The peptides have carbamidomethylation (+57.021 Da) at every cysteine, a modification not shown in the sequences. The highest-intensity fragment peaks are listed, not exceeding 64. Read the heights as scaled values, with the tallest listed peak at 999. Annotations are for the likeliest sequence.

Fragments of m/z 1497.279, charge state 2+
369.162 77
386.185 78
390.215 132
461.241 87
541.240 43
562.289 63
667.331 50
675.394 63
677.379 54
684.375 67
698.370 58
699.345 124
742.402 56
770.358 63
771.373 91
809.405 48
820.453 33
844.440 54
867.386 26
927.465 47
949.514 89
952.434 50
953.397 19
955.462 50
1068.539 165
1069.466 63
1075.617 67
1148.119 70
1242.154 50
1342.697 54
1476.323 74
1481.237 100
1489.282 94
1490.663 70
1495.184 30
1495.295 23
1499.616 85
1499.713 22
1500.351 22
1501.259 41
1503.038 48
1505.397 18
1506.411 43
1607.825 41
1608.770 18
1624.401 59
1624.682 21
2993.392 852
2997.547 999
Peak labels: 390.215 -> y3 +QSR, 461.241 -> y4 +A, 562.289 -> y5 +T, 1148.119 -> y24²⁺, 699.345 -> b7, 955.462 -> b10 +AGQ, 1068.539 -> b11 +I, 1607.825 -> b17, 809.405 -> b9-H2O, 927.465 -> a10
Potential peptides:
- AQNAQVSAGQIGGTPNLPGTGLNATITAQSR, probability 0.60
Neutral mass: 2992.543 Da

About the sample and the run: The sample was taken from Caulobacter vibrioides NA1000. The sample: strain: NA1000; material: whole cells. Proteins were proteolysed with trypsin. What were the spectra measured on? timsTOF Pro.